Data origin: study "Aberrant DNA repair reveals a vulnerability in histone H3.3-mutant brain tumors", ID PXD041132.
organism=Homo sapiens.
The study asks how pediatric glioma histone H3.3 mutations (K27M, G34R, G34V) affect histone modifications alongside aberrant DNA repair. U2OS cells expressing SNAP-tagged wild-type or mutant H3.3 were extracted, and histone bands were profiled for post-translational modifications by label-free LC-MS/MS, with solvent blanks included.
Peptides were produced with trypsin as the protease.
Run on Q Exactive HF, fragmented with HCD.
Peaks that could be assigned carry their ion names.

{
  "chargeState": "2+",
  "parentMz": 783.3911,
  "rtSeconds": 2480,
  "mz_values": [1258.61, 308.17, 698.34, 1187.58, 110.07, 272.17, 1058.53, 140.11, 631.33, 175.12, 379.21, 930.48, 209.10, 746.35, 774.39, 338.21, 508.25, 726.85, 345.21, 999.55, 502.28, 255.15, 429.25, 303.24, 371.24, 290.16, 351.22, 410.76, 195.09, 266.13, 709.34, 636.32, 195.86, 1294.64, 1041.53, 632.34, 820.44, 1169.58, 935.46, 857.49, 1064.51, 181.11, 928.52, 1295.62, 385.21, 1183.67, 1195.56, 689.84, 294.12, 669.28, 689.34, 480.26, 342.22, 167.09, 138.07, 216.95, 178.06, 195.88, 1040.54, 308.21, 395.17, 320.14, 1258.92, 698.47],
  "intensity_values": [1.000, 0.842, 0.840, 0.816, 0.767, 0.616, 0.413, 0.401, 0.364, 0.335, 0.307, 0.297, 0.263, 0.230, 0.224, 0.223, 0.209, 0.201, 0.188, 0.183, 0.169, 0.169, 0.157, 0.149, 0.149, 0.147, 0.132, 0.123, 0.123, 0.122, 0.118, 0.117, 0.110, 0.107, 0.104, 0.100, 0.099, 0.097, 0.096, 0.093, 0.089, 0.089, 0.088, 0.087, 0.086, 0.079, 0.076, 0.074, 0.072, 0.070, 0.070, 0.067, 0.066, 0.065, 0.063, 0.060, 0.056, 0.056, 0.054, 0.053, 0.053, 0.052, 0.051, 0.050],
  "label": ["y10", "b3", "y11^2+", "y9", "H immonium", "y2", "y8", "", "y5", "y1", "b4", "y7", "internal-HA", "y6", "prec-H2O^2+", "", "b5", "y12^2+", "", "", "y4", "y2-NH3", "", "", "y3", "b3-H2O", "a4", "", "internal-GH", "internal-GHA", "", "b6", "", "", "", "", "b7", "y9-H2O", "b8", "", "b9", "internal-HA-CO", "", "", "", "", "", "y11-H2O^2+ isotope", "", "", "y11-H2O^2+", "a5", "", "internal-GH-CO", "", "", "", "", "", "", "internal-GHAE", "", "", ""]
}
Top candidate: LGHAEQK[+56.0262]DEMVPR
How sure: 0.90
Calculated mass: 1564.7668 Da
Backbone bonds with an ion: 12 of 12
Species: Homo sapiens
Precursor neutral mass: 1564.768 Da